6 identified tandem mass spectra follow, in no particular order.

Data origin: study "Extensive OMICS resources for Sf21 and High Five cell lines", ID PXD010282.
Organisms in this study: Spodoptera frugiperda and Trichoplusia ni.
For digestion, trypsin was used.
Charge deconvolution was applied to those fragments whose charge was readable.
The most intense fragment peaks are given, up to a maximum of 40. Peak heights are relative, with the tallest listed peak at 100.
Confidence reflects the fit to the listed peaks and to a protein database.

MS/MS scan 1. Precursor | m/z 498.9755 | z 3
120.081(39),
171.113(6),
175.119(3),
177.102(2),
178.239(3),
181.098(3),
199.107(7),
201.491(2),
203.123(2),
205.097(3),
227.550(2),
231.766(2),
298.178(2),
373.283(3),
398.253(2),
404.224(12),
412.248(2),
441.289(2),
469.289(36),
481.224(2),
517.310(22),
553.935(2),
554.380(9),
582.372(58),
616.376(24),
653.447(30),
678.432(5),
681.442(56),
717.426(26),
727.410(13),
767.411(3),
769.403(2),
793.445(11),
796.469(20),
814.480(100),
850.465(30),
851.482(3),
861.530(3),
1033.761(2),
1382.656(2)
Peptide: RIQALVPTVLTQR, probability 99%
Calculated monoisotopic mass: 1493.9042 Da
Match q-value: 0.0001
Observed mass: 1493.905 Da
Marked peaks:
int. PT-CO	171.11
y1	175.12
int. PT-H2O	181.10
int. PT	199.11
int. VPT	298.18
b3	398.25
y3	404.22
b4	469.29
y4	517.31
a5	554.38
b5	582.37
y5	616.38
a6	653.45
b6	681.44
y6	717.43
y7-H2O	796.47
y7	814.48
b8-H2O	861.53

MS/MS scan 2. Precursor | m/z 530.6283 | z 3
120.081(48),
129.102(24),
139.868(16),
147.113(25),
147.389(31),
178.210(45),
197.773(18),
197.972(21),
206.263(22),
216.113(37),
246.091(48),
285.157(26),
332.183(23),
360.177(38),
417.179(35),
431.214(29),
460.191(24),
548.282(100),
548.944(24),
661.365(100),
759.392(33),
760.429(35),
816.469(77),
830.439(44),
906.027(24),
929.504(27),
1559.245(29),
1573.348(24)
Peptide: KTIPGFDAVIWNTK, probability 90%
Calculated monoisotopic mass: 1588.8613 Da
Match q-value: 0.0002
Observed mass: 1588.863 Da
Marked peaks:
F immonium	120.08
y1-H2O	129.10
y1	147.11
int. PGFD	417.18
y4	548.28
y5	661.37
b7	759.39
y6	760.43
b8	830.44
b9	929.50

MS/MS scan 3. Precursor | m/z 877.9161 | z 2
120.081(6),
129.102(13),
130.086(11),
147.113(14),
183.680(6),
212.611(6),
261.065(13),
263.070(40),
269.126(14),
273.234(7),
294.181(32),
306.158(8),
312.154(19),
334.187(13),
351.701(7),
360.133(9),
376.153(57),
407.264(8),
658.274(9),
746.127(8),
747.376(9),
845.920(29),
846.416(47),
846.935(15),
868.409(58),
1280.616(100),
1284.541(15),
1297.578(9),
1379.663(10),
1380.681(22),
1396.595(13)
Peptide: M[Oxidation]DLVSEEQREDIFK, probability 90%
Calculated monoisotopic mass: 1753.8193 Da
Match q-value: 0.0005
Observed mass: 1753.818 Da
Marked peaks:
F immonium	120.08
y1-H2O	129.10
y1-NH3	130.09
y1	147.11
b2	263.07
y2	294.18
b3-CH4SO	312.15
b3	376.15
y3	407.26
precursor-CH4SO++	845.92
precursor-CH4SO++ isotope	846.42
y10	1280.62
y11	1379.66

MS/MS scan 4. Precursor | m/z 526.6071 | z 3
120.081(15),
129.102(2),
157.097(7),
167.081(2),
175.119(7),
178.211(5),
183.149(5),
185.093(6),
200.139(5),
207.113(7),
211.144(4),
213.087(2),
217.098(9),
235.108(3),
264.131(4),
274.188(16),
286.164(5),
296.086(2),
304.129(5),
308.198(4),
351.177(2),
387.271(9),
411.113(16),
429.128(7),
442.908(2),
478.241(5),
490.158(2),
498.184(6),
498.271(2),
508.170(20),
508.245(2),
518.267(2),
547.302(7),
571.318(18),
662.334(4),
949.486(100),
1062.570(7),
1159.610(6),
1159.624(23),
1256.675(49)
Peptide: FSSPPLPGSHPTTPR, probability 99%
Calculated monoisotopic mass: 1576.7998 Da
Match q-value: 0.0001
Observed mass: 1576.799 Da
Marked peaks:
F immonium	120.08
int. SP-CO	157.10
int. SP-H2O	167.08
y1	175.12
int. PL-CO	183.15
int. SP	185.09
a2	207.11
int. PL	211.14
b2-H2O	217.10
b2	235.11
y5++	286.16
b3-H2O	304.13
int. PPL	308.20
y5	571.32
y9	949.49
y10	1062.57
y11	1159.62
y12	1256.68

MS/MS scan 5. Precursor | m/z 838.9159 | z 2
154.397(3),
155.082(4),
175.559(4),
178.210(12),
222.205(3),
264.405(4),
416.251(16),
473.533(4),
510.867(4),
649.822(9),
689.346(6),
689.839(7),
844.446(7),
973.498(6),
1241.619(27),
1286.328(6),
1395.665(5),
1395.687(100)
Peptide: [Gln->pyro-Glu]-QAVPGPGNEGNEKPTAK, probability 90%
Calculated monoisotopic mass: 1675.8166 Da
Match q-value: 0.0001
Observed mass: 1675.817 Da
Marked peaks:
a2	155.08
y4	416.25
y13++	649.82
y14-H2O++	689.35
y14-NH3++	689.84
y9	973.50
y12	1241.62
y14	1395.69

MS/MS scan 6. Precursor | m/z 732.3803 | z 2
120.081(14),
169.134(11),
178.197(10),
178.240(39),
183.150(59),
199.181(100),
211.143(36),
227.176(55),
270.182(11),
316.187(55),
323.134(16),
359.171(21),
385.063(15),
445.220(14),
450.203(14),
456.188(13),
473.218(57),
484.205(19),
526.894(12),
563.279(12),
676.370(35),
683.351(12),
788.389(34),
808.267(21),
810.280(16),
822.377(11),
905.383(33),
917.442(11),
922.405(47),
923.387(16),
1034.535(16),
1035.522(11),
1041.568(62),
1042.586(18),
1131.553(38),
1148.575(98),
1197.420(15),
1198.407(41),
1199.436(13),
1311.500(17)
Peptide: LITSFNPFNNPLS, probability 90%
Calculated monoisotopic mass: 1462.7456 Da
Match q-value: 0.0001
Observed mass: 1462.746 Da
Marked peaks:
F immonium	120.08
a2	199.18
b2	227.18
y3	316.19
int. FNP	359.17
int. TSFN	450.20
int. NPFN	473.22
b6	676.37
int. PFNNPL	683.35
y7	788.39
b9	1034.54
b10-NH3	1131.55
b10	1148.58